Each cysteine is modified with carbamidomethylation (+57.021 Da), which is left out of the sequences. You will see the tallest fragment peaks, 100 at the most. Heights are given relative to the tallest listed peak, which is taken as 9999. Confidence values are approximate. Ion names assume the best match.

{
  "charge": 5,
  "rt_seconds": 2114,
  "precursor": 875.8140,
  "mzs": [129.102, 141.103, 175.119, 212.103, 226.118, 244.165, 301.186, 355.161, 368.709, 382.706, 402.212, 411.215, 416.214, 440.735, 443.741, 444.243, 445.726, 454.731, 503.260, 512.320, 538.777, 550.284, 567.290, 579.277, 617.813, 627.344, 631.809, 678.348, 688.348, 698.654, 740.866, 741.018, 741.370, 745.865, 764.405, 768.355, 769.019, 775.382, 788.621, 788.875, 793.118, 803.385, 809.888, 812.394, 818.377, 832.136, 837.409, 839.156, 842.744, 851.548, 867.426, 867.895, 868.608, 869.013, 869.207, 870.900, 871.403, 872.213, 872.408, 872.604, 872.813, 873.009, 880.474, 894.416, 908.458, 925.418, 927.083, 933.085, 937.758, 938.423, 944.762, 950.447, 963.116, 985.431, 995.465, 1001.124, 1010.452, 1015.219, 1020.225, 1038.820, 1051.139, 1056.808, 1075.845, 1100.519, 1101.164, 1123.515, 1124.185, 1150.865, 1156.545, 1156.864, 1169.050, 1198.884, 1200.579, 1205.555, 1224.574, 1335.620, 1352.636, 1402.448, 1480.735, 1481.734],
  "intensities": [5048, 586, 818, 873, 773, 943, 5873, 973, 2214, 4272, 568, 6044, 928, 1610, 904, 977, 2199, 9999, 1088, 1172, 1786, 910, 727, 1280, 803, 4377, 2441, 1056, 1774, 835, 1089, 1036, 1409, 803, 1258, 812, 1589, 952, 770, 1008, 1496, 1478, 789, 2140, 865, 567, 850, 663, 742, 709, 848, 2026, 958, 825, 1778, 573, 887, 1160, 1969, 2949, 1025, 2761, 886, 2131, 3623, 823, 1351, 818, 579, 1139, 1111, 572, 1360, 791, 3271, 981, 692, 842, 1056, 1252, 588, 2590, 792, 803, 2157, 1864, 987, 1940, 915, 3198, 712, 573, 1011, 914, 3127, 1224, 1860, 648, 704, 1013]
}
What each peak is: 129.10: y1-H2O; 226.12: int(PAG); 244.17: y2; 301.19: y3; 355.16: int(PAGE); 382.71: b6^2; 402.21: b7-H2O^2; 411.22: b7^2; 416.21: y4; 445.73: b8-H2O^2; 454.73: b8^2; 503.26: b9^2; 512.32: b4; 538.78: b10^2; 567.29: b11^2; 579.28: y5; 627.34: b5; 631.81: b12^2; 678.35: y6; 688.35: b13^2; 740.87: y13^2; 741.02: b20^3; 741.37: y13^2 13C; 745.87: b14^2; 764.41: b6; 803.39: b15^2; 842.74: y22^3; 867.90: b16^2; 872.21: precursor-H2O^5; 872.41: precursor-NH3^5; 872.60: precursor-NH3^5 13C; 894.42: y8; 908.46: b8; 925.42: b17^2; 995.47: y9; 1100.52: y29^3; 1123.52: y10; 1124.19: y30^3; 1156.55: y31^3; 1224.57: y11; 1335.62: y12-NH3; 1352.64: y12; 1480.74: y13; 1481.73: y13 13C
Ranking:
1) RILEDHGSPAGEIDDEDKDKDETETVKQTQTSEVYDGPK (confidence 99%)
Modified residues: none
Molecular formula: C182H288N50O75
Error: +1.8 ppm
Intensity explained: 60%
Cleavages seen: 26 of 38
Species: Homo sapiens
Measured neutral mass: 4374.034 Da

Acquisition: Sample species: Homo sapiens. Sample conditions: clinical group: histologically normal; time: fetal; material: ovary; extract: basic reversed-phase peptide fractionation; method: basic reversed-phase fractionation, LTQ Orbitrap Elite; fraction: 23. enzyme=trypsin. The technique used to fragment the peptides was HCD.